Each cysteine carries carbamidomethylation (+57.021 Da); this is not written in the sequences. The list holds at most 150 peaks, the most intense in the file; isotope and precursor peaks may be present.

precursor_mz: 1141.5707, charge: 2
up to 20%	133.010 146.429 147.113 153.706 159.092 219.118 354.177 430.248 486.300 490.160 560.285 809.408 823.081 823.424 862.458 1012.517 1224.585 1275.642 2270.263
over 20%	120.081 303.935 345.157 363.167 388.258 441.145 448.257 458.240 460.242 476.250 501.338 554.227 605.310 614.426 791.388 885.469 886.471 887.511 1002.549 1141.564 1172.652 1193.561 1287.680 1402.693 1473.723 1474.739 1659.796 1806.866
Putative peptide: GGFTIFWADDGLDTGDLLLQK (confidence 99%)
Molecular formula: C105H156N24O33
Calculated mass: 2281.1267 Da
Mass error: +0.1 ppm
Cleavages seen: 13 of 20
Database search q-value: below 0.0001
Protein match: Cytosolic 10-formyltetrahydrofolate dehydrogenase (Aldh1l1, Q8R0Y6)
Position in protein: 130-150
Measured neutral mass: 2281.127 Da
Fragment assignments:
| m/z | ion |
|---|---|
| 120.081 | F immonium |
| 147.113 | y1 |
| 159.092 | W immonium |
| 345.157 | b4-H2O |
| 363.167 | b4 |
| 388.258 | y3 |
| 448.257 | a5 |
| 458.240 | b5-H2O |
| 476.250 | b5 |
| 501.338 | y4 |
| 605.310 | b6-H2O |
| 614.426 | y5 |
| 791.388 | b7-H2O |
| 809.408 | b7 |
| 887.511 | y8 |
| 1002.549 | y9 |
| 1141.564 | p 2+ |
| 1172.652 | y11 |
| 1287.680 | y12 |
| 1402.693 | y13 |
| 1473.723 | y14 |
| 1659.796 | y15 |
| 1806.866 | y16 |

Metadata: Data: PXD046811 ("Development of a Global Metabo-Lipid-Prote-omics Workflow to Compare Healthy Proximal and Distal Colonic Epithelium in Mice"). The sample under study is from Mus musculus. Conditions of this sample: genotype: wild type; health: healthy. The digest was prepared with trypsin. Instrument = Q Exactive HF-X; fragmentation = HCD.